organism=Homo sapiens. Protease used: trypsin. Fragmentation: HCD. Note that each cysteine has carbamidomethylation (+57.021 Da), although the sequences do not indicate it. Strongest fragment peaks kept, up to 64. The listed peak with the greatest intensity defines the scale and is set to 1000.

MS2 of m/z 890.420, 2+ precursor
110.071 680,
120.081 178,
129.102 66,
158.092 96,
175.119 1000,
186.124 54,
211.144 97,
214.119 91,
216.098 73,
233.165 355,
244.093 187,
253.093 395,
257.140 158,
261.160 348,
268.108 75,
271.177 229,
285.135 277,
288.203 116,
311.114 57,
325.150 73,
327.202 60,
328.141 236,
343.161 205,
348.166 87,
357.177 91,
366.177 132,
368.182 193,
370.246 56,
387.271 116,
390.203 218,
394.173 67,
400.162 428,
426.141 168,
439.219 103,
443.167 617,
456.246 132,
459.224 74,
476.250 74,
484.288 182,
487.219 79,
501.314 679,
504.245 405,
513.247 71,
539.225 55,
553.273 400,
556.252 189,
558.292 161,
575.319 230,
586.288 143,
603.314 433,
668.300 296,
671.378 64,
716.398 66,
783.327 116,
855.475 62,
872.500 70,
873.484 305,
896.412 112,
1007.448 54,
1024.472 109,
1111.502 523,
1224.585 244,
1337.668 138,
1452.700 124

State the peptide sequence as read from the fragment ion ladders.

The precursor m/z of 890.420 at charge 2+ translates to a neutral mass of 1778.825 Da.

From the C-terminus, the y series, with water plus one proton (19.018) as its origin:
y1 175.119: +156.101 = R
y? 553.273: +378.154 = a gap of unknown composition
y? 668.300: +115.027 = D
y? 783.327: +115.027 = D
y? 896.412: +113.085 = L/I
y? 1024.472: +128.060 = Q
y? 1111.502: +87.030 = S
y? 1224.585: +113.083 = L/I
y? 1337.668: +113.083 = L/I
y? 1452.700: +115.032 = D
Intact peptide (MH+) less the final y ion: 327.13 = a gap of unknown composition

b ladder, read from the N-terminal end, beginning with a proton (1.007):
b? 328.141: +327.134 = a gap of unknown composition
b? 443.167: +115.026 = D
b? 556.252: +113.085 = L/I

So far the sequence reads [gap 327.134]DLLSQLDD[gap 378.154]R, with masses in place of the unread parts. Mass does not tell L from I, so L stands for either.

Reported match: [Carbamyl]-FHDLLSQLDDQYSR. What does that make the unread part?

- [Carbamyl]-FH: calculated 327.133, observed 327.134
- QYS: calculated 378.154, observed 378.154
Total: 1778.822 Da calculated, 1778.825 Da from the precursor.

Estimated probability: 0.99
Labelled peaks:
  110.071 immonium H
  120.081 immonium F
  158.092 y1-NH3
  175.119 y1
  328.141 b2
  357.177 internal QLD
  366.177 internal HDL
  443.167 b3
  553.273 y4
  556.252 b4
  668.300 y5
  783.327 y6
  896.412 y7
  1007.448 y8-NH3
  1024.472 y8
  1111.502 y9
  1224.585 y10
  1337.668 y11
  1452.700 y12